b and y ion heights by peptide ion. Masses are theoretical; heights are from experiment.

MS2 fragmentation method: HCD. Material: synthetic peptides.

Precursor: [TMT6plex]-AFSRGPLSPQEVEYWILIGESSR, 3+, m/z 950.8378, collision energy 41
[175.119] 46 "y1" / [262.151] 11 "y2" / [301.207] 25 "b1"
[346.208] 11 "b4(2+)" / [349.183] 45 "y3" / [374.719] 3 "b5(2+)"
[423.245] 3 "b6(2+)" / [448.276] 18 "b2" / [478.226] 8 "y4"
[479.787] 8 "b7(2+)" / [523.303] 17 "b8(2+)" / [535.247] 42 "y5"
[571.830] 3 "b9(2+)" / [635.859] 41 "b10(2+)" / [648.331] 39 "y6"
[700.380] 99 "b11(2+)" / [726.380] 3 "y12(2+)" / [749.914] 38 "b12(2+)"
[761.415] 53 "y7" / [814.436] 100 "b13(2+)" / [874.499] 41 "y8"
[895.967] 31 "b14(2+)" / [958.567] 6 "b7" / [989.007] 5 "b15(2+)"
[1045.599] 11 "b8" / [1060.579] 28 "y9" / [1223.642] 24 "y10"
[1352.684] 12 "y11" / [1399.753] 8 "b11" / [1451.753] 9 "y12"
[1580.796] 3 "y13" / [1627.864] 3 "b13"

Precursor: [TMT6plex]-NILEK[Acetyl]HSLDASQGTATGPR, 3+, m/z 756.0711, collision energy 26
[175.119] 4 "y1" / [329.193] 6 "y3" / [344.213] 3 "b1"
[430.241] 5 "y4" / [435.268] 4 "b5(2+)" / [457.297] 4 "b2"
[501.278] 6 "y5" / [503.798] 63 "b6(2+)" / [547.314] 94 "b7(2+)"
[570.381] 9 "b3" / [603.856] 20 "b8(2+)" / [659.347] 30 "y7"
[661.369] 100 "b9(2+)" / [696.888] 36 "b10(2+)" / [699.424] 20 "b4"
[740.404] 32 "b11(2+)" / [784.395] 22 "y15(2+)" / [787.406] 17 "y8"
[804.433] 17 "b12(2+)" / [832.944] 9 "b13(2+)" / [869.529] 42 "b5"
[874.438] 38 "y9" / [883.468] 6 "b14(2+)" / [918.986] 5 "b15(2+)"
[945.475] 35 "y10" / [969.510] 6 "b16(2+)" / [1006.588] 5 "b6"
[1060.502] 43 "y11" / [1173.586] 22 "y12" / [1260.618] 30 "y13"

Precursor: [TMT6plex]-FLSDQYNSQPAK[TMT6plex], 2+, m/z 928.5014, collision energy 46
[376.276] 47 "y1" / [377.239] 100 "b1" / [447.313] 15 "y2"
[490.323] 37 "b2" / [544.366] 47 "y3" / [577.355] 17 "b3"
[672.424] 1 "y4" / [692.382] 84 "b4" / [759.456] 2 "y5"
[820.440] 23 "b5" / [873.499] 1 "y6" / [983.504] 5 "b6"
[1097.547] 6 "b7" / [1184.578] 1 "b8"

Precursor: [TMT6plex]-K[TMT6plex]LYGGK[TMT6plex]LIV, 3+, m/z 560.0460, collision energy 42
[118.086] 6 "y1" / [231.170] 65 "y2" / [294.218] 100 "b1(2+)"
[344.254] 28 "y3" / [350.760] 72 "b2(2+)" / [351.260] 17 "y4(2+)"
[408.281] 16 "y6(2+)" / [432.291] 64 "b3(2+)" / [460.802] 26 "b4(2+)"
[489.313] 30 "b5(2+)" / [546.355] 19 "y8(2+)" / [587.428] 36 "b1"
[667.942] 20 "b6(2+)" / [700.512] 14 "b2" / [701.512] 10 "y4"
[758.534] 19 "y5" / [815.555] 66 "y6" / [977.618] 13 "b5"
[978.619] 51 "y7" / [1091.703] 26 "y8"

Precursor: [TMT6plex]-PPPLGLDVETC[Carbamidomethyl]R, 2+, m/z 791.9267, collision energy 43
[175.119] 51 "y1" / [327.223] 16 "b1" / [335.150] 13 "y2"
[424.276] 5 "b2" / [436.197] 46 "y3" / [565.240] 9 "y4"
[580.292] 2 "y10(2+)" / [628.819] 5 "y11(2+)" / [634.413] 11 "b4"
[664.308] 100 "y5" / [691.434] 18 "b5" / [779.335] 6 "y6"
[804.518] 5 "b6" / [892.419] 4 "y7" / [919.545] 31 "b7"
[949.441] 8 "y8" / [1018.613] 3 "b8" / [1062.525] 5 "y9"
[1159.578] 17 "y10" / [1256.630] 26 "y11"

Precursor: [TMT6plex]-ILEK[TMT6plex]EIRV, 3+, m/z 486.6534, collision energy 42
[118.086] 4 "y1" / [274.187] 6 "y2" / [343.254] 32 "b1"
[387.271] 44 "y3" / [437.290] 6 "y5(2+)" / [456.338] 21 "b2"
[471.823] 45 "b4(2+)" / [501.811] 4 "y6(2+)" / [516.314] 3 "y4"
[536.344] 100 "b5(2+)" / [558.353] 10 "y7(2+)" / [585.381] 20 "b3"
[592.886] 18 "b6(2+)" / [1002.615] 1 "y6" / [1115.699] 2 "y7"

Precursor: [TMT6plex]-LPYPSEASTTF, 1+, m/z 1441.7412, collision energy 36
[166.086] 1 "y1" / [267.134] 4 "y2" / [343.254] 100 "b1"
[440.307] 34 "b2" / [603.370] 41 "b3" / [787.455] 6 "b5"
[839.378] 7 "y8" / [916.498] 14 "b6" / [987.535] 5 "b7"
[1002.441] 1 "y9" / [1074.567] 4 "b8" / [1099.494] 1 "y10"

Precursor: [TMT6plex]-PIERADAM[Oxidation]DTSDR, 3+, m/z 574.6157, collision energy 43
[175.119] 100 "y1" / [290.146] 7 "y2" / [327.223] 1 "b1"
[363.229] 16 "b4(2+)" / [377.178] 21 "y3" / [398.748] 3 "b5(2+)"
[440.307] 27 "b2" / [456.261] 71 "b6(2+)" / [478.226] 63 "y4"
[491.780] 9 "b7(2+)" / [565.297] 2 "b8(2+)" / [569.350] 19 "b3"
[593.253] 21 "y5" / [622.811] 3 "b9(2+)" / [774.364] 1 "b12(2+)"
[811.325] 1 "y7" / [911.515] 1 "b6"

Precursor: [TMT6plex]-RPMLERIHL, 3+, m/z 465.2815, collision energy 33
[132.102] 41 "y1" / [193.639] 47 "b1(2+)" / [269.161] 100 "y2"
[307.686] 12 "b3(2+)" / [386.271] 31 "b1" / [428.749] 44 "b5(2+)"
[504.787] 22 "y8(2+)" / [506.800] 59 "b6(2+)" / [538.346] 19 "y4"
[563.342] 25 "b7(2+)" / [631.871] 31 "b8(2+)" / [667.389] 25 "y5"
[780.473] 34 "y6" / [1008.566] 41 "y8"

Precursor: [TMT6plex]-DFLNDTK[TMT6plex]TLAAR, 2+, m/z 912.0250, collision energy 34
[175.119] 58 "y1" / [246.156] 7 "y2" / [317.193] 15 "y3"
[345.197] 100 "b1" / [430.277] 14 "y4" / [492.266] 44 "b2"
[495.319] 30 "y7(2+)" / [531.325] 12 "y5" / [605.350] 20 "b3"
[646.866] 7 "b7(2+)" / [666.396] 5 "y10(2+)" / [697.390] 13 "b8(2+)"
[719.393] 15 "b4" / [739.930] 44 "y11(2+)" / [753.932] 8 "b9(2+)"
[789.451] 20 "b10(2+)" / [824.969] 9 "b11(2+)" / [834.419] 60 "b5"
[888.583] 8 "y6" / [935.467] 9 "b6" / [989.630] 85 "y7"
[1104.657] 18 "y8" / [1218.700] 25 "y9" / [1331.784] 21 "y10"
[1478.853] 38 "y11" / [1648.931] 24 "b11"

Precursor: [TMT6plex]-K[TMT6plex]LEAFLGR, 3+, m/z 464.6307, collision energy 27
[175.119] 47 "y1" / [232.140] 6 "y2" / [294.218] 28 "b1(2+)"
[345.224] 6 "y3" / [350.760] 24 "b2(2+)" / [415.281] 76 "b3(2+)"
[450.800] 40 "b4(2+)" / [492.293] 11 "y4" / [524.334] 100 "b5(2+)"
[563.330] 33 "y5" / [580.876] 75 "b6(2+)" / [609.387] 96 "b7(2+)"
[692.373] 19 "y6" / [805.457] 20 "y7"

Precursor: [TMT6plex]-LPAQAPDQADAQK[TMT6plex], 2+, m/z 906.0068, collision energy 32
[343.254] 100 "b1" / [376.276] 19 "y1" / [440.307] 4 "b2"
[504.334] 11 "y2" / [511.344] 10 "b3" / [551.291] 8 "y8(2+)"
[575.371] 48 "y3" / [586.809] 4 "y9(2+)" / [639.403] 27 "b4"
[650.838] 2 "y10(2+)" / [690.398] 11 "y4" / [710.440] 32 "b5"
[734.883] 35 "y12(2+)" / [761.435] 10 "y5" / [889.494] 24 "y6"
[922.520] 14 "b7" / [1004.521] 4 "y7" / [1050.578] 3 "b8"
[1101.574] 66 "y8" / [1121.615] 3 "b9" / [1172.611] 20 "y9"
[1236.642] 16 "b10" / [1300.669] 5 "y10" / [1307.679] 2 "b11"
[1371.707] 4 "y11" / [1435.738] 3 "b12" / [1468.759] 62 "y12"

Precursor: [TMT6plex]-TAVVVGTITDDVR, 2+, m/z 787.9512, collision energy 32
[175.119] 14 "y1" / [274.187] 100 "y2" / [331.218] 12 "b1"
[389.214] 16 "y3" / [402.255] 19 "b2" / [501.323] 28 "b3"
[600.392] 30 "b4" / [699.460] 21 "b5" / [756.482] 7 "b6"
[819.421] 2 "y7" / [857.529] 9 "b7" / [876.442] 16 "y8"
[970.613] 5 "b8" / [975.511] 14 "y9" / [1074.579] 16 "y10"
[1173.647] 9 "y11" / [1186.688] 7 "b10" / [1244.684] 12 "y12"
[1301.715] 35 "b11" / [1400.783] 2 "b12"